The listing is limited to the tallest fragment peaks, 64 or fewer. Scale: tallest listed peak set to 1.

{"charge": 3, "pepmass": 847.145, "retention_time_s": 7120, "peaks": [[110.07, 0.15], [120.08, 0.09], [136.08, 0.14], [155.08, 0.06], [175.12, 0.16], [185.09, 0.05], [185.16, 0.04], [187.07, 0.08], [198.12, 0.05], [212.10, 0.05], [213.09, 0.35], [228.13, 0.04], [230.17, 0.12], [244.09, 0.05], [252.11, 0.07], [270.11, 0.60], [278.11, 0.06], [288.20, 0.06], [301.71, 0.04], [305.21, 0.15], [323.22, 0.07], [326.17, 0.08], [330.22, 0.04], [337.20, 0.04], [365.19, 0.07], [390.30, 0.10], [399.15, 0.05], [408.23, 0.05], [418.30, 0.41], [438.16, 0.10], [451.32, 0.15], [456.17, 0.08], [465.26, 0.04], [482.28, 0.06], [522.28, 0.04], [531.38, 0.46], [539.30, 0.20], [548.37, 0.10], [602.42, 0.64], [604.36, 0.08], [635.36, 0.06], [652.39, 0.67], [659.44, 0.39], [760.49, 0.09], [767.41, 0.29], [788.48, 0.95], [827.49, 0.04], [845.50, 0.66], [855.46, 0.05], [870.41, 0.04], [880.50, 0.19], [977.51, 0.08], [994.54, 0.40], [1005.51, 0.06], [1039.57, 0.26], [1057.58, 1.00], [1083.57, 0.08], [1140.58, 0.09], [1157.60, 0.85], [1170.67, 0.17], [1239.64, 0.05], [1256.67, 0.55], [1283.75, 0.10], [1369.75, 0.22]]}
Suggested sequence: [TMTpro]-LLAGEGPDLLVYNLDLGGHLR
Confidence: 99%
Mods: a TMTpro tag on the N-terminus; Chemical formula: C109[13C]7H188N28[15N]2O33; Explained intensity: 90%; Cleavages seen: 18 of 20; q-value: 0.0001
Peak labels: 175.12 is y1, 288.20 is y2, 482.28 is y4, 539.30 is y5, 652.39 is y6, 767.41 is y7, 880.50 is y8, 994.54 is y9, 1157.60 is y10, 1256.67 is y11, 1369.75 is y12, 418.30 is b1, 531.38 is b2, 602.42 is b3, 659.44 is b4, 788.48 is b5, 845.50 is b6, 1057.58 is b8, 1170.67 is b9, 1283.75 is b10, 408.23 is y3-NH3, 465.26 is y4-NH3, 522.28 is y5-NH3, 635.36 is y6-NH3, 977.51 is y9-NH3, 1140.58 is y10-NH3, 1239.64 is y11-NH3, 827.49 is b6-H2O, 1039.57 is b8-H2O, 390.30 is a1, 760.49 is a5, 155.08 is int. GP, 185.09 is int. PD-CO, 187.07 is int. GE, 213.09 is int. PD, 228.13 is int. NL, 244.09 is int. GEG, 252.11 is int. GGH, 270.11 is int. GPD, 278.11 is int. YN, 326.17 is int. PDL, 365.19 is int. LGGH, 399.15 is int. EGPD, 110.07 is H immonium, 136.08 is Y immonium, 305.21 is cleaved tag

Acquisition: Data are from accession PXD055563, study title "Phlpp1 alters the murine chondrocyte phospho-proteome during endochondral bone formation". The sample analysed here came from Mus musculus. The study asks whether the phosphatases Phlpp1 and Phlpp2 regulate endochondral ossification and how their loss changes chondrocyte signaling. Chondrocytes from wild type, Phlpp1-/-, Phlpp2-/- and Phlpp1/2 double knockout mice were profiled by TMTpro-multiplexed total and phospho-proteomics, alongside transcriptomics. Conditions of this sample: material: chondrocytes; extract: total protein (unenriched); fraction: 11. Enzyme used for proteolysis: trypsin. Spectra were acquired on Orbitrap Fusion Lumos.